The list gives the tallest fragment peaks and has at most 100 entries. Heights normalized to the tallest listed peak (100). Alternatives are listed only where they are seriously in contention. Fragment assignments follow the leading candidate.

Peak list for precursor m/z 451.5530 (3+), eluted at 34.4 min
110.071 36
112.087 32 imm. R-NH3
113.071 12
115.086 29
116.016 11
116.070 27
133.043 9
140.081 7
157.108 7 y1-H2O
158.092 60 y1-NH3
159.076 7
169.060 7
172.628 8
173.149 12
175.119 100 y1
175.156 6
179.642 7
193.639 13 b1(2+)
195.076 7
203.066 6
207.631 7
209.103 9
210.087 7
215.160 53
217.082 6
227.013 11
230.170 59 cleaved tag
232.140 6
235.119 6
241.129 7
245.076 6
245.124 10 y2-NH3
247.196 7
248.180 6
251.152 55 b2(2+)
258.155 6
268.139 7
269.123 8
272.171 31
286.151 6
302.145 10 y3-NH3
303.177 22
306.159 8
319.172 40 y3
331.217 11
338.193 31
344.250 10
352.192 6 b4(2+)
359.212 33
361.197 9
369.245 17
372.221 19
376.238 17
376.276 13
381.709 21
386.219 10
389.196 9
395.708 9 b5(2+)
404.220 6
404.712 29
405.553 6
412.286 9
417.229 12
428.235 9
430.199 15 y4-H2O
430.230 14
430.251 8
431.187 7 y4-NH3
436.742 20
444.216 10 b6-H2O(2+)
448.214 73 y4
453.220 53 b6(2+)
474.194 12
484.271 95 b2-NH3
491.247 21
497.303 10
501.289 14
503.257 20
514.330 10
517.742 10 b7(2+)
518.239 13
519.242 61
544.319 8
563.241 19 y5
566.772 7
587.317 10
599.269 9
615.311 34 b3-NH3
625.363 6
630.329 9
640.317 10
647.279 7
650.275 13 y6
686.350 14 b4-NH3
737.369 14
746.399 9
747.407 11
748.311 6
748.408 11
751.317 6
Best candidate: (tmt)-RDMASN(deam)EGSR
Reliability: firm
Monoisotopic mass: 1351.6353 Da
Intensity explained: 43%
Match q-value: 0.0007
Source protein: RNA-binding protein 10 (RBM10, P98175)
Position in protein: 387-396
Measured neutral mass: 1351.637 Da
Residues whose order the peaks leave open: M3-A4, G8-S9

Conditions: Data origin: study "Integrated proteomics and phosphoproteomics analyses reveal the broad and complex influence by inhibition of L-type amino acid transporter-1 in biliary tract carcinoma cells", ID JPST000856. Organism: Homo sapiens. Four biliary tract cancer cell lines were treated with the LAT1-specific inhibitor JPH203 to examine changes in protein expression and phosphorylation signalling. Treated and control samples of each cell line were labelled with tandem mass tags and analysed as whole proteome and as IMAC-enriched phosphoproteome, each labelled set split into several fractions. Sample conditions: strain: KKU-055; material: biliary tract cancer cells; extract: whole proteome. The protein sample was treated with trypsin for digestion. Instrument | Q Exactive.